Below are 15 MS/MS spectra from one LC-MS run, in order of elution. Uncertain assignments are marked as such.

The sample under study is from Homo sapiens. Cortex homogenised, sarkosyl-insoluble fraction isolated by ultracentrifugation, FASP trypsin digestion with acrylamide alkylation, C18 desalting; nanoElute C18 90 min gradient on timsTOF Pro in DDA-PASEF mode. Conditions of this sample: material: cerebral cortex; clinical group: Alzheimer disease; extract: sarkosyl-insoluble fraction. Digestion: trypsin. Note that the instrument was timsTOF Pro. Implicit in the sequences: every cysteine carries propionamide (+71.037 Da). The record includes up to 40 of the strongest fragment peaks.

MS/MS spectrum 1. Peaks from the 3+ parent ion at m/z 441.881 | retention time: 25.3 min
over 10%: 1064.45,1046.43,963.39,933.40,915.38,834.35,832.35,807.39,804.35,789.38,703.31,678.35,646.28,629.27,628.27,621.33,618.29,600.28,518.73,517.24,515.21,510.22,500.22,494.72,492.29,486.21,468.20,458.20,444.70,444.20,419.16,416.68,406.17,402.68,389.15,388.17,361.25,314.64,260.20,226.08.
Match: QD(-18.01)YKEGEMTLK
Probability: 85%
Alternatives: n/a
Fragment matches:
389.15  b3+
678.35  y6+
517.24  b4+
226.08  b2+
832.35  b7+
492.29  y4+
807.39  y7+
628.27  b5-H2O+
646.28  b5+
314.64  b5-H2O++
260.20  y2+
1046.43  b9-H2O+
419.16  int GEMT
361.25  y3+
416.68  b7++
621.33  y5+
804.35  a7+
963.39  b8+
703.31  b6+
1064.45  b9+
789.38  y7-H2O+
500.22  b4-NH3+
618.29  a5+

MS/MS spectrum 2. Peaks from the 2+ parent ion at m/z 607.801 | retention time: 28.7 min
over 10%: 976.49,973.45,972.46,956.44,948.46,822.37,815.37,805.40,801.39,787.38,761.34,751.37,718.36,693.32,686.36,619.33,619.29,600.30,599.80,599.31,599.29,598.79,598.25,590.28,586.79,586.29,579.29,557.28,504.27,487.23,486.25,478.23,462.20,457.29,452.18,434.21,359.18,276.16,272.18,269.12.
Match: EIGQS(-18.01)VDEVEK
Probability: 65%
Alternatives: E(-18.01)IGQSVDEVEK [20%]
Fragment matches under the best match:
619.29  y5+
599.29  p-NH3++
718.36  y6+
787.38  y7+
478.23  y9-NH3++
972.46  y9+
276.16  y2+
598.79  p-H2O++
504.27  y4+
487.23  y4-NH3+
822.37  b8-H2O+
486.25  y4-H2O+
693.32  b7-H2O+

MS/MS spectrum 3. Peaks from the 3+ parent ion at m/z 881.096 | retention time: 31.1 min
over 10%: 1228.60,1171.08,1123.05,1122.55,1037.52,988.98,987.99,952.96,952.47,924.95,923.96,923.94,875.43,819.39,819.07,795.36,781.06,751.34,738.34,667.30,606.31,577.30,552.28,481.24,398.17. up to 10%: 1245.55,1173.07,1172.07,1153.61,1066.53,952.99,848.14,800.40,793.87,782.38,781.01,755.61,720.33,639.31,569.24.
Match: GEGGPP(+15.99)GVAGPP(+15.99)GGSGPAGP(+15.99)P(+15.99)GPQGVKGER
Probability: 20%
Alternatives: GEGGPP(+15.99)GVAGPP(+15.99)GGSGPAGPP(+15.99)GP(+15.99)QGVKGER [20%]
Fragment matches under the best match:
667.30  b8+
987.99  y22++
738.34  b9+
577.30  y11++
1123.05  y25++ isotope
795.36  b10+
952.96  y21++ isotope
1122.55  y25++
819.07  y28+++
552.28  int P(+15.99)GPQGV
875.43  y19++
1171.08  y26++
952.47  y21++
398.17  b5+
923.96  y20++
1037.52  y23++
720.33  b9-H2O+
1153.61  y11+
639.31  a8+
1245.55  b16-H2O+

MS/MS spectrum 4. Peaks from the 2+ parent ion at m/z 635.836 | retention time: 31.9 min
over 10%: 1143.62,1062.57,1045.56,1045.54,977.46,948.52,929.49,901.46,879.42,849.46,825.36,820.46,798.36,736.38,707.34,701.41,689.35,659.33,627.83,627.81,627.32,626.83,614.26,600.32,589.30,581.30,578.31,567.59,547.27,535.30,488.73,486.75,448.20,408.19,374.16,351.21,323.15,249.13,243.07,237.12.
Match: AHNVLFNVSNR
Probability: 99%
Alternatives: n/a
Fragment matches:
736.38  y6+
627.32  p-NH3++
1062.57  y9+
948.52  y8+
589.30  y5+
849.46  y7+
626.83  p-H2O++
1045.54  y9-NH3+
323.15  b3+
600.32  y10++
535.30  b5+

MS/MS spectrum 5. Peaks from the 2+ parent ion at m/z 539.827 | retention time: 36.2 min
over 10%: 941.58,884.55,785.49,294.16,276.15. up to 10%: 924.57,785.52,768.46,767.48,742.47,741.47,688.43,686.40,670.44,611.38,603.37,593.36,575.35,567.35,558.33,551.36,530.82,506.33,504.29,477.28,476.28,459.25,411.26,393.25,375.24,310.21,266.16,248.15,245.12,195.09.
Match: HGVPLVTISR
Probability: 99%
Alternatives: n/a
Fragment matches:
785.49  y7+
941.58  y9+
276.15  b3-H2O+
884.55  y8+
294.16  b3+
575.35  y5+
768.46  y7-NH3+
688.43  y6+
767.48  y7-H2O+
476.28  y4+
393.25  y7++
411.26  int PLVT
266.16  a3+
310.21  int VPL
530.82  p-H2O++
504.29  b5+
375.24  y3+
611.38  int PLVTIS
459.25  y4-NH3+
558.33  y5-NH3+
670.44  y6-H2O+
603.37  b6+
195.09  b2+
924.57  y9-NH3+
245.12  y2-NH3+
686.40  b7-H2O+

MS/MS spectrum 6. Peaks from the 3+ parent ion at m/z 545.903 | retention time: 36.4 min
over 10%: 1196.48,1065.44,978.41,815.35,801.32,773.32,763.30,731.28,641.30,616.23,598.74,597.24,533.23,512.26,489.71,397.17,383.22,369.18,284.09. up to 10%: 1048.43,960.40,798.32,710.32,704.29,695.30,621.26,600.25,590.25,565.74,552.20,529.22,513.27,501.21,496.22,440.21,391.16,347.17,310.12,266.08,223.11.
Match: AS(-18.01)ADLMSYCEEHAR
Probability: 50%
Alternatives: ASAD(-18.01)LMSYCEEHAR [35%]
Fragment matches under the best match:
815.35  y6+
1065.44  y8+
978.41  y7+
641.30  y5+
512.26  y4+
1196.48  y9+
533.23  y8++
598.74  y9++
383.22  y3+
369.18  int S(-18.01)ADL
489.71  y7++
798.32  y6-NH3+
704.29  y11-NH3++
440.21  b5+
960.40  y7-H2O+

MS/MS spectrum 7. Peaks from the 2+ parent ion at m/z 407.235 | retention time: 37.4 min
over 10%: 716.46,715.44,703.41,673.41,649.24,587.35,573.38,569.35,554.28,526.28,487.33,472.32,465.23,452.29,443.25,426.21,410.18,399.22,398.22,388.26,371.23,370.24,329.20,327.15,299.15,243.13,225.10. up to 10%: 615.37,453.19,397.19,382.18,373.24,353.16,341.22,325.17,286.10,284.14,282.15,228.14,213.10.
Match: GT(-18.01)WVQLK
Probability: 90%
Alternatives: n/a
Fragment matches:
327.15  b3+
299.15  a3+
426.21  b4+
554.28  b5+
398.22  a4+
371.23  y3-NH3+
487.33  y4+
388.26  y3+
370.24  y3-H2O+
673.41  y5+
526.28  a5+
341.22  int VQL

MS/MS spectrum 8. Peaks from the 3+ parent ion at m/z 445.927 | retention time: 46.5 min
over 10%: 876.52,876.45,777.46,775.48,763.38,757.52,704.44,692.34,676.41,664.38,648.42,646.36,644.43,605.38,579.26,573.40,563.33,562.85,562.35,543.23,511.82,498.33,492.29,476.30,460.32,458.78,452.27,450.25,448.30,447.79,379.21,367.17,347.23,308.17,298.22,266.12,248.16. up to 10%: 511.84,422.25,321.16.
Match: (-18.01)-ETTAGHLALLVTK
Probability: 70%
Alternatives: n/a
Fragment matches:
644.43  y6+
757.52  y7+
511.82  y10++
573.40  y5+
476.30  y9++
763.38  b8+
460.32  y4+
379.21  int AGHL
347.23  y3+
248.16  y2+
447.79  y8++
308.17  int GHL
367.17  int TAGH
692.34  b7+
579.26  b6+
266.12  int AGH
298.22  int LAL
876.45  b9+
562.35  y11++

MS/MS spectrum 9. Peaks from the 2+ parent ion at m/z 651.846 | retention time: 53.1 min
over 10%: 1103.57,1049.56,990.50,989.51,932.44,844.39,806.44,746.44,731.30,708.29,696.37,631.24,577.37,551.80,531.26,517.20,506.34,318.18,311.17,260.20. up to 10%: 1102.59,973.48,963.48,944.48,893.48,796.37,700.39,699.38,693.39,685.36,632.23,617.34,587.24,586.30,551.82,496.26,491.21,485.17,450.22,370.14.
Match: AGALN(-17.03)SNDAFVLK
Probability: 75%
Alternatives: n/a
Fragment matches:
990.50  y9+
1103.57  y10+
577.37  y5+
260.20  y2+
806.44  y7+
506.34  y4+
318.18  int AFV
708.29  b8-H2O+
973.48  y9-NH3+
893.48  y8+

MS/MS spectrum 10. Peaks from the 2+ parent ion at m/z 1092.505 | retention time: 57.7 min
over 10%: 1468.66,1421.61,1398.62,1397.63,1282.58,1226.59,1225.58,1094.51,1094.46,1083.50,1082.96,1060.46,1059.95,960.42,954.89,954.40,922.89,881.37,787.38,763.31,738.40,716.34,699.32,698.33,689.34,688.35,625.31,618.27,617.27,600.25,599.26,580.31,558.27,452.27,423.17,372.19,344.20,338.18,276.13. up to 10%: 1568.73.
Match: GTNVCAVAN(+0.98)GGCQQLCLYR
Probability: 80%
Alternatives: GTNVCAVANGGCQQ(+0.98)LCLYR [5%]; GTNVCAVANGGCQ(+0.98)QLCLYR [5%]
Fragment matches under the best match:
716.34  b7+
787.38  b8+
617.27  b6+
625.31  y4+
1468.66  y12+
1398.62  y11+ isotope
698.33  b7-H2O+
372.19  b4+
1397.63  y11+
688.35  a7+
738.40  y5+
1083.50  p-H2O++
600.25  b6-NH3+
699.32  y11++
599.26  b6-H2O+
1226.59  y9+ isotope
1225.58  y9+
338.18  y2+
1282.58  y10+

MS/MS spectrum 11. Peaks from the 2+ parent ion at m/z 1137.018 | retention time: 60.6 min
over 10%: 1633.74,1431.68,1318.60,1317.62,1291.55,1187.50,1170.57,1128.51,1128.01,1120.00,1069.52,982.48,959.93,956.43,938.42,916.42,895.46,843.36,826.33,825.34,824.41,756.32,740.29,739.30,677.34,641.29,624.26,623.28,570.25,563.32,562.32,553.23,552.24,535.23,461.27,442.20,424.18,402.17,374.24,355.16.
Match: (+27.99)-DLNSQADSLMTSSAFDTSQVK
Probability: 15%
Alternatives: DLNSQADS(+27.99)LMTSSAFDTSQVK [10%]; DLNS(+27.99)QADSLMTSSAFDTSQVK [10%]
Fragment matches under the best match:
982.48  y9+
677.34  y6+
824.41  y7+
1128.51  p-NH3++
1170.57  y11+
895.46  y8+
461.27  y4+
374.24  y3+
562.32  y5+
1069.52  y10+
1128.01  p-H2O++
1291.55  b12+
1187.50  b11-NH3+

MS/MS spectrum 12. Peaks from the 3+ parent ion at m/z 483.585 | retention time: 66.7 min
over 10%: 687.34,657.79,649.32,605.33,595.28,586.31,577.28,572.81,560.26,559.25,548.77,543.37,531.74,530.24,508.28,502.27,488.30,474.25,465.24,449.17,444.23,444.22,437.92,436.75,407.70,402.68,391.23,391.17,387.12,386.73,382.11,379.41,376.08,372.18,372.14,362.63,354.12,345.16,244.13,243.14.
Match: QAYVD(-18.01)KLEELMK
Probability: 50%
Alternatives: QAYVDKLEE(-18.01)LMK [5%]
Fragment matches under the best match:
559.25  b5+
649.32  y5+
687.34  b6+
586.31  b10++
345.16  b3-H2O+
502.27  y4-H2O+
391.23  y3+
436.75  y7-H2O++
465.24  b8++
444.22  b4-H2O+

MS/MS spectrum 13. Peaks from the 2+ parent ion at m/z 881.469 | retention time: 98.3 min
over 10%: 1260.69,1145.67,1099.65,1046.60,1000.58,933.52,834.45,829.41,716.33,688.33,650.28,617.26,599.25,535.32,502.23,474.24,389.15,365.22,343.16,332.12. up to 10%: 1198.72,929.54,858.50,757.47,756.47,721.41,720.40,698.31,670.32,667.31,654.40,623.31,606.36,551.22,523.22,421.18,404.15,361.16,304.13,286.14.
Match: (-18.01)-EYGGLDVLVNNAGIAFK
Probability: 75%
Alternatives: n/a
Fragment matches:
617.26  b6+
834.45  y8+
1046.60  y10+
933.52  y9+
389.15  b4+
716.33  b7+
502.23  b5+
474.24  a5+
688.33  a7+
343.16  int GGLD
1260.69  y12+
829.41  b8+
535.32  y5+
1145.67  y11+
365.22  y3+
332.12  b3+
599.25  b6-H2O+
606.36  y6+
720.40  y7+
304.13  a3+
286.14  int GLD

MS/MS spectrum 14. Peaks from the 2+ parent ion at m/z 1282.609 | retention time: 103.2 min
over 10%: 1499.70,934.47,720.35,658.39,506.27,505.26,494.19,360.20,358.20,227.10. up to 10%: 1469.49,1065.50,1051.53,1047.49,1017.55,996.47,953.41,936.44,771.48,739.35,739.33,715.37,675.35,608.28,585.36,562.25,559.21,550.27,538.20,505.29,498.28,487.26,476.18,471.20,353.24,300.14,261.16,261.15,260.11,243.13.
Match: YSDQLIVDMPTDNPELDLFPEL
Probability: 90%
Alternatives: n/a
Fragment matches:
358.20  y3+
720.35  b6+
1499.70  y13+
505.26  y4+
227.10  int PE
934.47  b8+
494.19  b4+
1047.49  b9-H2O+
261.15  y2+
476.18  b4-H2O+
487.26  y4-H2O+
243.13  y2-H2O+
715.37  y6-H2O+
1065.50  b9+

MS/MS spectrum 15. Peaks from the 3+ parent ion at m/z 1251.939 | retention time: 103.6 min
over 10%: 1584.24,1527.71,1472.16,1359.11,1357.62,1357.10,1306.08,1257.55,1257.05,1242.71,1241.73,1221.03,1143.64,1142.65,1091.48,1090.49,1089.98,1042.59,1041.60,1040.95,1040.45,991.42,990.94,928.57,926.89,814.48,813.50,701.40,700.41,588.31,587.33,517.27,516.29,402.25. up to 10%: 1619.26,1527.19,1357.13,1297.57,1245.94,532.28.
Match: EIYCHMTCATDTNNIQVVFDAVTDIIIAN(+0.98)NLR
Probability: 40%
Alternatives: EIYCHMTCATDTN(+0.98)NIQVVFDAVTDIIIANNLR [15%]; EIYCHMTCATDTNN(+0.98)IQVVFDAVTDIIIANNLR [15%]; EIYCHMTCATDTNNIQ(+0.98)VVFDAVTDIIIANNLR [10%]
Fragment matches under the best match:
701.40  y6+
588.31  y5+
814.48  y7+
1042.59  y9+
1143.64  y10+
1527.71  b26++ isotope
1090.49  b18++ isotope
1221.03  b20++
1089.98  b18++
1040.45  b17++
517.27  y4+
402.25  y3+
1306.08  b22++
1242.71  y11+
926.89  b15++
1619.26  b28++
1297.57  b22-NH3++
1245.94  p-H2O+++
1527.19  b26++